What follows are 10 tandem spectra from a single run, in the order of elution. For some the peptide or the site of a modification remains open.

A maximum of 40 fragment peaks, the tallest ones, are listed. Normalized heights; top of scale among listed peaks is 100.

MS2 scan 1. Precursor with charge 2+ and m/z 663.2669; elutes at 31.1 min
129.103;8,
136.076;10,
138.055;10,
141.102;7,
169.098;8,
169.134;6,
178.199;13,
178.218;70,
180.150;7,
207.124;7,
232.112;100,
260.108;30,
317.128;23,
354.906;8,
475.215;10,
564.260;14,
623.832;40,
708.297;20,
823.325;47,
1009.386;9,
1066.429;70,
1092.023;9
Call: C(+57.02)VGWN(+0.98)GQC(+57.02)SEK (0.90)
Monoisotopic mass: 1324.5176 Da | Matched intensity: 57%
Assigned peaks:
708.297 → y6
823.325 → y7
1066.429 → y9
260.108 → b2
317.128 → b3
129.103 → y1-18
232.112 → a2

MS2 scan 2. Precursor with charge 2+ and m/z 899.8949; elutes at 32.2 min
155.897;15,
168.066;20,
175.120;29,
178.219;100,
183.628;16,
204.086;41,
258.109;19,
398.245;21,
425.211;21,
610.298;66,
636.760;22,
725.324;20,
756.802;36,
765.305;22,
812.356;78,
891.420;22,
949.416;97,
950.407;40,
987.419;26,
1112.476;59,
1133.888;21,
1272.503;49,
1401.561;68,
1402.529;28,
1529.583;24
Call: LGVQEC(+57.02)YHSN(+0.98)GQSYR (0.99)
Monoisotopic mass: 1797.7740 Da | Matched intensity: 68%
Assigned peaks:
175.120 → y1
425.211 → y3
610.298 → y5
725.324 → y6
812.356 → y7
949.416 → y8
1112.476 → y9
1272.503 → y10
636.760 → y10^2+
1401.561 → y11
1529.583 → y12
765.305 → y12^2+
398.245 → b4
987.419 → b8
756.802 → y12-17^2+
258.109 → internal-QE

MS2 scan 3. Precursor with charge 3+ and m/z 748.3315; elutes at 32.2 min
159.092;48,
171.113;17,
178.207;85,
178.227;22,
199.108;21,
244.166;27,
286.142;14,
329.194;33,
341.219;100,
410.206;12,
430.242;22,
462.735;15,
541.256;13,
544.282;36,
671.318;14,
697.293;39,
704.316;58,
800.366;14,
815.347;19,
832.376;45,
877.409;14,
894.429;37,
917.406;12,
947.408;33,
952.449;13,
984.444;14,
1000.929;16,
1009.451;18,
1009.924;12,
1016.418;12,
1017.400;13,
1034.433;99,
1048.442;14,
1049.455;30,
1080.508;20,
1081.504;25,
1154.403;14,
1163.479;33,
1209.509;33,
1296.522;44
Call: AGPP(+15.99)AP(+15.99)KGDAWESDQC(+57.02)NTGPR (0.50); else AGP(+15.99)PAP(+15.99)KGDAWESDQC(+57.02)NTGPR (0.15)
The peaks do not settle the modification site.
Assigned peaks (top candidate):
329.194 → y3
430.242 → y4
544.282 → y5
704.316 → y6
832.376 → y7
947.408 → y8
1034.433 → y9
1163.479 → y10
917.406 → y16^2+
1009.451 → y18^2+
410.206 → b5
894.429 → b10
1080.508 → b11
815.347 → y7-17
1016.418 → y9-18
1017.400 → y9-17
1000.929 → y18-17^2+
1049.455 → y19-17^2+
877.409 → b10-17
671.318 → internal-P(+15.99)KGDAW
159.092 → immonium W
1081.504 → b11 isotope

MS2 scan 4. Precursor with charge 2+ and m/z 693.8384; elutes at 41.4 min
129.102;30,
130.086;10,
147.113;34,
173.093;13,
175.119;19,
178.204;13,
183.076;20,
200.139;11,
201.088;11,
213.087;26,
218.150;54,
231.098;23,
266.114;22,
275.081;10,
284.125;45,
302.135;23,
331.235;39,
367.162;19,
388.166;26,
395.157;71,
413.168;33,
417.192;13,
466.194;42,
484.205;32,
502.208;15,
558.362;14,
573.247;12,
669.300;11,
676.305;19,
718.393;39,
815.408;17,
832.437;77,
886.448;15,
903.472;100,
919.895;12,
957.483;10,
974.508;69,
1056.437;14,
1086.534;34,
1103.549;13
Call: EAT(-18.01)EAANC(+57.02)NLLAK (0.85)
Monoisotopic mass: 1385.6609 Da | Matched intensity: 85%
Assigned peaks:
147.113 → y1
218.150 → y2
331.235 → y3
558.362 → y5
718.393 → y6
832.437 → y7
903.472 → y8
974.508 → y9
1103.549 → y10
201.088 → b2
284.125 → b3
413.168 → b4
484.205 → b5
1056.437 → b10
129.102 → y1-18
130.086 → y1-17
200.139 → y2-18
815.408 → y7-17
886.448 → y8-17
957.483 → y9-17
1086.534 → y10-17
183.076 → b2-18
266.114 → b3-18
395.157 → b4-18
466.194 → b5-18
173.093 → a2
213.087 → internal-T(-18.01)E
275.081 → internal-NC(+57.02)
388.166 → internal-C(+57.02)NL
502.208 → internal-NC(+57.02)NL

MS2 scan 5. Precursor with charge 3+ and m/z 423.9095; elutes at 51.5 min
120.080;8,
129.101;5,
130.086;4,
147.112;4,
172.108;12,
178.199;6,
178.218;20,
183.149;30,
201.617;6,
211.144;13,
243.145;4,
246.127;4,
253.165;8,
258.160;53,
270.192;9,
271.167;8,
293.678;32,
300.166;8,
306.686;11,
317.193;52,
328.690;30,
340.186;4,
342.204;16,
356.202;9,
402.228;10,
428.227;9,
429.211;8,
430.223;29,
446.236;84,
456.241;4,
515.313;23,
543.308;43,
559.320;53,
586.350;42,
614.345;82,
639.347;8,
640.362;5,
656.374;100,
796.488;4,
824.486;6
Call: LRC(+57.02)LAPLEGAR(+14.02) (0.90)
Monoisotopic mass: 1268.7023 Da | Matched intensity: 79%
Assigned peaks:
317.193 → y3
446.236 → y4
559.320 → y5
656.374 → y6
328.690 → y6^2+
270.192 → b2
430.223 → b3
543.308 → b4
614.345 → b5
356.202 → b6^2+
824.486 → b7
172.108 → y1-17
243.145 → y2-17
300.166 → y3-17
428.227 → y4-18
429.211 → y4-17
639.347 → y6-17
253.165 → b2-17
402.228 → a3
515.313 → a4
586.350 → a5
796.488 → a7
183.149 → internal-PL-28
211.144 → internal-PL
340.186 → internal-PLE

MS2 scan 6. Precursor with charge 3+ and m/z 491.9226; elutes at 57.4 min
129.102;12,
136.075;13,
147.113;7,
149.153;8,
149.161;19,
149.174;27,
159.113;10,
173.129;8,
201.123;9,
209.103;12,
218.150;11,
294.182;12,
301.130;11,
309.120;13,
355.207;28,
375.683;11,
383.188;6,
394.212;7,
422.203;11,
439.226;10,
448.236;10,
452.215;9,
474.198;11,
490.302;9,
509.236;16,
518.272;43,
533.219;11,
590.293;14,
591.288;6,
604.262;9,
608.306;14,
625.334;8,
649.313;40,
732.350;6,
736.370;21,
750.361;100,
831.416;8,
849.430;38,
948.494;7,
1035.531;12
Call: GQGT(-18.01)LSVVTMYHAK (0.65); else QGGT(-18.01)LSVVTMYHAK (0.20)
The peaks leave doubt about the order of one residue pair.
Assigned peaks (top candidate):
147.113 → y1
218.150 → y2
355.207 → y3
518.272 → y4
649.313 → y5
750.361 → y6
375.683 → y6^2+
849.430 → y7
948.494 → y8
1035.531 → y9
439.226 → b5
625.334 → b7
129.102 → y1-18
201.123 → y2-17
732.350 → y6-18
831.416 → y7-18
309.120 → b4-17
422.203 → b5-17
509.236 → b6-17
608.306 → b7-17
209.103 → internal-HA
301.130 → internal-YH
533.219 → internal-TMYH
136.075 → immonium Y

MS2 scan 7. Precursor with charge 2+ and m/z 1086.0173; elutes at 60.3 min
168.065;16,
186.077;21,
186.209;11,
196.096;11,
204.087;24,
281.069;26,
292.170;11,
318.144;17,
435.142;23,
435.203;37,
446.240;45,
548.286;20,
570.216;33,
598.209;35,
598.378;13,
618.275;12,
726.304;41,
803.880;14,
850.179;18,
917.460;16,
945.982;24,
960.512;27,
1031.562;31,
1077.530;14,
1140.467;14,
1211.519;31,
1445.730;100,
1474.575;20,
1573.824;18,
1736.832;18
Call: C(+39.99)HPGYKPTTDAPTTLIC(+57.02)QK (0.40)
Assigned peaks:
435.203 → y3
548.286 → y4
960.512 → y8
1031.562 → y9
1445.730 → y13
1573.824 → y14
945.982 → y17^2+
281.069 → b2
435.142 → b4
598.209 → b5
726.304 → b6
1140.467 → b10
1211.519 → b11
1736.832 → b16
803.880 → b15-17^2+
570.216 → a5
318.144 → internal-PGY
446.240 → internal-PGYK

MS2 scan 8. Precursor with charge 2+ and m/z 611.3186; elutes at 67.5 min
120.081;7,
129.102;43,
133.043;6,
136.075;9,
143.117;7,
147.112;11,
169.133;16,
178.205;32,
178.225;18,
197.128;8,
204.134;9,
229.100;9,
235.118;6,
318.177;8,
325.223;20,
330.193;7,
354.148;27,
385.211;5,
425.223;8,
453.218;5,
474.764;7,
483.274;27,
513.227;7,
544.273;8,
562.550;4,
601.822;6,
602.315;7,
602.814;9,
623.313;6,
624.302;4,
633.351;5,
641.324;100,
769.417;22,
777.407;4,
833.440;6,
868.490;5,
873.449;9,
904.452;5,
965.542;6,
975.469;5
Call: C(+39.99)LPVKPPENGK (0.75)
Assigned peaks:
147.112 → y1
204.134 → y2
318.177 → y3
544.273 → y5
641.324 → y6
769.417 → y7
385.211 → y7^2+
868.490 → y8
965.542 → y9
483.274 → y9^2+
354.148 → b3
453.218 → b4
904.452 → b8
129.102 → y1-18
623.313 → y6-18
624.302 → y6-17
474.764 → y9-17^2+
229.100 → a2
425.223 → a4
602.315 → parent-18^2+
602.814 → parent-17^2+
169.133 → internal-PV-28
197.128 → internal-PV
325.223 → internal-PVK

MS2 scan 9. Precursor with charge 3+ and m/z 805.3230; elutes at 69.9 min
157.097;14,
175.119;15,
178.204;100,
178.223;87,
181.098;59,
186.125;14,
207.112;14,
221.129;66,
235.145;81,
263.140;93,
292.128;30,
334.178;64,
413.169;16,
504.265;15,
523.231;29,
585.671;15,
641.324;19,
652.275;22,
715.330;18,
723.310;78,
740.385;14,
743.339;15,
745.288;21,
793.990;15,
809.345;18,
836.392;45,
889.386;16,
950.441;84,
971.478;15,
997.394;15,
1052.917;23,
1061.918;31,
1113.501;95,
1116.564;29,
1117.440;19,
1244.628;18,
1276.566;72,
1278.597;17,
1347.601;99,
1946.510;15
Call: YQEDTC(+57.02)YGDAGSAFAVHDLEK and a calcium ion in place of two protons (+37.947 Da), position not fixed by the fragments (0.40)
Assigned peaks:
504.265 → y4
641.324 → y5
740.385 → y6
1116.564 → y10
1244.628 → y12
809.345 → y15^2+
997.394 → y18^2+
1061.918 → y19^2+
292.128 → b2
1052.917 → y19-18^2+
1117.440 → y20-17^2+

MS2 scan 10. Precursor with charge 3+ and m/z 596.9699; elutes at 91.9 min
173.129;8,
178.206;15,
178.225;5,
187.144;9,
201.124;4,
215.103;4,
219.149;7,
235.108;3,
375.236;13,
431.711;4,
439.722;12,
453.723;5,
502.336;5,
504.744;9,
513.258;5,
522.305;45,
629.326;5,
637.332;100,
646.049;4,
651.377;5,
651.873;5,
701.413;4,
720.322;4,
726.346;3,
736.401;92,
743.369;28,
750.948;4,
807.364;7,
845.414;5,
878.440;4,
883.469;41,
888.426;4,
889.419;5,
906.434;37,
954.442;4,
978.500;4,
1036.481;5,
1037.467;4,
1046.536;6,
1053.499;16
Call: VKGGEGTNYFVDFSVR(+14.02) (0.85)
Monoisotopic mass: 1787.8842 Da | Matched intensity: 76% | Taxon: Macaca mulatta
Assigned peaks:
375.236 → y3
522.305 → y4
637.332 → y5
736.401 → y6
883.469 → y7
1046.536 → y8
845.414 → y15^2+
629.326 → b7
743.369 → b8
906.434 → b9
453.723 → b9^2+
1053.499 → b10
726.346 → b8-17
888.426 → b9-18
1036.481 → b10-17
878.440 → a9
215.103 → internal-VD
235.108 → internal-FS

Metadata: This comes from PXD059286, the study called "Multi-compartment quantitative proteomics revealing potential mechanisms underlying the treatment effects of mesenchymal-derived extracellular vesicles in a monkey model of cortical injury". organism=Macaca mulatta. Sample details: material: depleted plasma; health: cortical injury of primary motor cortex; time: 14 days after injury (before second infusion). Enzyme: trypsin. Recorded with HCD fragmentation (instrument: Orbitrap Fusion Lumos).